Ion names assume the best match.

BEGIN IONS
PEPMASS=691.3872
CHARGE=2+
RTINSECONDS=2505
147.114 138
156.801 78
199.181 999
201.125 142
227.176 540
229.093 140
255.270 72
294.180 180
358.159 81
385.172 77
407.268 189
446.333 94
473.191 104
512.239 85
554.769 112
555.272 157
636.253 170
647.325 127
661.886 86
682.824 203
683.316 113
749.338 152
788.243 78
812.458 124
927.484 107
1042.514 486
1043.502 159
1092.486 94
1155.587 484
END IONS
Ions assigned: {"y1 +K": 147.114, "y2 +F": 294.180, "y3 +L": 407.268, "y6 +ELY": 812.458, "y7 +D": 927.484, "y8 +D": 1042.514, "y9 +I": 1155.587, "b2 +LL": 227.176, "a2": 199.181, "internal DEL": 358.159, "internal IDDE": 473.191}
Candidates:
1) LLIDDELYLFK, 99%
Modifications: none
Chemical formula: C67H104N12O19
Bond coverage: 7 of 10
Observed mass: 1380.760 Da

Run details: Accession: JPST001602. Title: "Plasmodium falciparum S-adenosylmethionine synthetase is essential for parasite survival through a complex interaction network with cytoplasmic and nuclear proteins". The proteins were cleaved with trypsin. MS/MS fragmentation: HCD.